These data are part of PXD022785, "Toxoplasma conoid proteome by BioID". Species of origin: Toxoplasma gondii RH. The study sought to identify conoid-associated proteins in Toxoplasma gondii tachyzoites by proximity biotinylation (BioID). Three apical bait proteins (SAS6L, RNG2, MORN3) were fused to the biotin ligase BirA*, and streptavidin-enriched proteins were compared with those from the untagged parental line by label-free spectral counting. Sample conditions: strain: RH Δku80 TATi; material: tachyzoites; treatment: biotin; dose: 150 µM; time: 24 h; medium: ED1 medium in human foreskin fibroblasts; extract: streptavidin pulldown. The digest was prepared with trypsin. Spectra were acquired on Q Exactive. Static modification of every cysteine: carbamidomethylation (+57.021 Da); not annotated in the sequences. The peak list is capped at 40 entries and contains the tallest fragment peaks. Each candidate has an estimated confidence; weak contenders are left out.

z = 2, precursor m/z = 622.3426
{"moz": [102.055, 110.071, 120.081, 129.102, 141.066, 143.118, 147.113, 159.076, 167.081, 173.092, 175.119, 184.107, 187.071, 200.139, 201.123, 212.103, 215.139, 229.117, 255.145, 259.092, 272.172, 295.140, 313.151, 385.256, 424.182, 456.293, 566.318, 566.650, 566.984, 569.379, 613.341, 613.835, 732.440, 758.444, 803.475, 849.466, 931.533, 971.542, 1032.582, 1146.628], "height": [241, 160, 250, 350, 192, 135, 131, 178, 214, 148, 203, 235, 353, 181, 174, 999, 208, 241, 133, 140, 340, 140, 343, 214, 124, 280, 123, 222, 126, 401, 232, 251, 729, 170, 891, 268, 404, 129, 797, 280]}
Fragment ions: 175.119 y1 | 272.172 y2 | 385.256 y3 | 456.293 y4 | 569.379 y5 | 732.440 y6 | 803.475 y7 | 931.533 y8 | 1032.582 y9 | 1146.628 y10 | 212.103 b2 | 313.151 b3 | 255.145 y2-NH3 | 295.140 b3-H2O | 424.182 b4-NH3 | 184.107 a2 | 613.341 prec-H2O++ | 613.835 prec-NH3++
Top hit: PNTQAYLALPR [almost certain]
Modifications: none
Chemical formula: C56H90N16O16
Monoisotopic mass: 1242.6721 Da
Mass error: -1.1 ppm
Bond coverage: 10 of 10
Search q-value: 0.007
Measured neutral mass: 1242.671 Da
Termini: one end was not made by the enzyme